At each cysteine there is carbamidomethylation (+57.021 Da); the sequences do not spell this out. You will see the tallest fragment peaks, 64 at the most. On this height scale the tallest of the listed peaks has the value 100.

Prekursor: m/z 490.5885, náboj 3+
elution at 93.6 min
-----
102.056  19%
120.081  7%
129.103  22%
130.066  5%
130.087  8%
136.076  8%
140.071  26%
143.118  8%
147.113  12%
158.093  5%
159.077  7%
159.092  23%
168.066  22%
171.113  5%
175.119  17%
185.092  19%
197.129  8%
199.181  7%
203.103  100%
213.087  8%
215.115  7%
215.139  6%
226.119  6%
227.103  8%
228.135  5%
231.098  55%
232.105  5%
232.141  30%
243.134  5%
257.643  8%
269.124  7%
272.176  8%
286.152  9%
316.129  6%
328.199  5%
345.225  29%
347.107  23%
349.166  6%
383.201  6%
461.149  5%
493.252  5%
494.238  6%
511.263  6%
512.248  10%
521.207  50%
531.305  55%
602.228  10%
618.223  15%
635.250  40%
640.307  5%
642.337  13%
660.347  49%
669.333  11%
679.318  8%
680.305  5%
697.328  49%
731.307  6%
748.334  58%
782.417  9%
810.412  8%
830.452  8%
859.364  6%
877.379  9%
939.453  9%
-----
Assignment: Q[Deamidated]RPEQGLEWIGR (95%)
Cleavages seen: 10 of 11
Annotated peaks: a1 102.056, y1-17 158.093, imm. W 159.092, y1 175.119, y2-17 215.115, y2 232.141, y4-17^2+ 257.643, b2-17 269.124, b2 286.152, y3-17 328.199, y3 345.225, b6^2+ 349.166, b3 383.201, b4-18 494.238, internal RPEQ 511.263, b4 512.248, y4 531.305, b5 640.307, y5-18 642.337, y5 660.347, a6 669.333, b6-18 679.318, b6-17 680.305, b6 697.328, a7 782.417, b7 810.412, y7 830.452, b8 939.453

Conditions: Enzyme: trypsin. Precursors were fragmented using HCD; instrument: Q Exactive HF.